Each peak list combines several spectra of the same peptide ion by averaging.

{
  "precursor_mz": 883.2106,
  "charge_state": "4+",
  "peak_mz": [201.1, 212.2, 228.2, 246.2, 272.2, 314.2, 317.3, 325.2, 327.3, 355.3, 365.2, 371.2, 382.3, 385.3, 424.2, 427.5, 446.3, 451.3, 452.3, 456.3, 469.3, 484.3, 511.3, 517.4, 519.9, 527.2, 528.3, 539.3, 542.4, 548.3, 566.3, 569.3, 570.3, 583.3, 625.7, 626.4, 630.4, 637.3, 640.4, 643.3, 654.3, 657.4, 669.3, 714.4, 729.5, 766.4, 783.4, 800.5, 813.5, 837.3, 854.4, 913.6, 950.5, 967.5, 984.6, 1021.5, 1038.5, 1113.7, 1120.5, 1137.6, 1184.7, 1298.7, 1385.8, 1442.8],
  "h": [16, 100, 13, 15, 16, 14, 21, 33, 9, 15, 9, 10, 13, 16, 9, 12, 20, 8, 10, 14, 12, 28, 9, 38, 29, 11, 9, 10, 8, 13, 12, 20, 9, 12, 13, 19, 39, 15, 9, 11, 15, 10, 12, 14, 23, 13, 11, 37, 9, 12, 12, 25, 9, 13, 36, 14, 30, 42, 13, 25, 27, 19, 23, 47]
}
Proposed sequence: VLKAKGMNTAVGDEGGYAPN[Deamidated]LGSNAEALAVIAEAVK - 0.55 or VLKAKGMN[Deamidated]TAVGDEGGYAPNLGSNAEALAVIAEAVK - 0.30
From protein: Enolase (eno, P0A6P9)
Organism: Escherichia coli
Fragment ions under the best match: {"228.2": "y2-H2O+", "246.2": "y2+", "317.3": "y3+", "446.3": "y4+", "517.4": "y5+", "630.4": "y6+", "643.3": "b13++", "729.5": "y7+", "800.5": "y8+", "913.6": "y9+", "984.6": "y10+", "1113.7": "y11+ or b11+", "1184.7": "y12+", "1298.7": "y13+", "1385.8": "y14+", "1442.8": "y15+"}

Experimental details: Sample origin: Escherichia coli. Which fragmentation method? HCD. Low-resolution MS/MS; allow 0.5 m/z on fragment masses.